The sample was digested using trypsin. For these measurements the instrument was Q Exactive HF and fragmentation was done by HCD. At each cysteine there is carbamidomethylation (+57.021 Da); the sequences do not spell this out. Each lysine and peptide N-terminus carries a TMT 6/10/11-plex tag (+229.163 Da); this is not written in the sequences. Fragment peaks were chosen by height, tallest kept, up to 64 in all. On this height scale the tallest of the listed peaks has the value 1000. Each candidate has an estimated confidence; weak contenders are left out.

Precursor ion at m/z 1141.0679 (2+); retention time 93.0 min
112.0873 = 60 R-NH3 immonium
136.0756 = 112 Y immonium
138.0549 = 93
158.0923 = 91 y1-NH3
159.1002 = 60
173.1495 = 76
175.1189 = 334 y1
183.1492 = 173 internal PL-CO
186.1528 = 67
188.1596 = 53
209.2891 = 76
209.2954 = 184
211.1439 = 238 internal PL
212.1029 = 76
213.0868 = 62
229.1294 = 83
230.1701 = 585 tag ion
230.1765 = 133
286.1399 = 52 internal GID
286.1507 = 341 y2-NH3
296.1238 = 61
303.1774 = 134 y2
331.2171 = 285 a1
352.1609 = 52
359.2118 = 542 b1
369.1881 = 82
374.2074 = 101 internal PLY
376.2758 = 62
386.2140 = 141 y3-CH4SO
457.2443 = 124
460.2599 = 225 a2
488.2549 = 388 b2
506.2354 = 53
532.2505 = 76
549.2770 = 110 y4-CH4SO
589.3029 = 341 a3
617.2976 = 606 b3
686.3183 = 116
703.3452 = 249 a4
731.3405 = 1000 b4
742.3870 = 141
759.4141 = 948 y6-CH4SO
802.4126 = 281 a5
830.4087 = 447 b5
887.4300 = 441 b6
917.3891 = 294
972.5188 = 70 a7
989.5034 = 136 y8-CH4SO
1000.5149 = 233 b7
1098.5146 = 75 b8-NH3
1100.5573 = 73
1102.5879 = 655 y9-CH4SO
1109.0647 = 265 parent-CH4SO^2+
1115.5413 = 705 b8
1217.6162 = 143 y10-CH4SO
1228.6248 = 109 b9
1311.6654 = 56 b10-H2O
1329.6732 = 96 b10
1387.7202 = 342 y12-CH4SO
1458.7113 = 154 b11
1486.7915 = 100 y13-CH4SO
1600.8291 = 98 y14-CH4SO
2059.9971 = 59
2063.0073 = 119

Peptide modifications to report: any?
Yes. On the peptide: oxidation on M15.

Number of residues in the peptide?
17 residues long.

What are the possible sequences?
EEENVGIDITEPLYM[Oxidation]QR [99%]

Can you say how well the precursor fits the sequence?
m/z (calc) = 1141.0646; error = +2.9 ppm.

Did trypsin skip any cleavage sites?
Zero missed sites.

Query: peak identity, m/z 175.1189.
What appears at m/z 175.1189 is y1, namely the last residue (R), charge 1+.

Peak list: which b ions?
b1, b2, b3, b4, b5, b6, b7, b8, b9, b10 and b11.